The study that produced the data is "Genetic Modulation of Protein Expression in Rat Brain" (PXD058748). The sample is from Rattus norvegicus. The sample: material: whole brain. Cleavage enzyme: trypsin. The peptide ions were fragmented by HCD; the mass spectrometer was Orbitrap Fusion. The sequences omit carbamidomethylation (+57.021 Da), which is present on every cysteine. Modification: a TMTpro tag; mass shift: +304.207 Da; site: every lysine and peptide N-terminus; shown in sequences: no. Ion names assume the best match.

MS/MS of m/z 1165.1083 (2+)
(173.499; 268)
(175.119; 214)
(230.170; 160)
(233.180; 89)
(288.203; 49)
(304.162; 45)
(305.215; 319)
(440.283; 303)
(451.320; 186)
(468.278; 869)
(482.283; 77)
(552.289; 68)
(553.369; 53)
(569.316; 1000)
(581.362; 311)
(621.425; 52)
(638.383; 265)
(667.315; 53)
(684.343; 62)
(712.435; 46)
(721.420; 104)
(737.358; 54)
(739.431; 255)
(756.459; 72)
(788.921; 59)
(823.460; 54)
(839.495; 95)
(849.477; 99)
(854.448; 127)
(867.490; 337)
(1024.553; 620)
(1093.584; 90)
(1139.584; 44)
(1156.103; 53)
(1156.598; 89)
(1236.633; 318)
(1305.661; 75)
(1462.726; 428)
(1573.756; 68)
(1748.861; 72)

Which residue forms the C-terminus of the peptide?
That is arginine (R).

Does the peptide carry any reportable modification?
No.

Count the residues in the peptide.
It contains 19 residues.

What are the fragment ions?
175.119: y1; 288.203: y2; 482.283: y4; 569.316: y5; 684.343: y6; 854.448: y8; 1024.553: y10; 1139.584: y11; 1236.633: y12; 1462.726: y14; 1748.861: y17; 468.278: b1; 581.362: b2; 638.383: b3; 739.431: b4; 867.490: b5; 1093.584: b7; 1305.661: b9; 552.289: y5-17; 667.315: y6-17; 1573.756: y15-17; 721.420: b4-18; 849.477: b5-18; 440.283: a1; 553.369: a2; 839.495: a5; 1156.103: parent-18^2+; 1156.598: parent-17^2+; 305.215: intact tag

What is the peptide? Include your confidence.
YLGTQPEPDAVGLDSGHIR
Certainty: 0.99

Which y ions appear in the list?
y1, y2, y4, y5, y6, y8, y10, y11, y12, y14 and y17.

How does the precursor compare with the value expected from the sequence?
The calculated value is m/z 1165.1090, and the resulting error is -0.6 ppm.

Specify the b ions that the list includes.
b1, b2, b3, b4, b5, b7 and b9.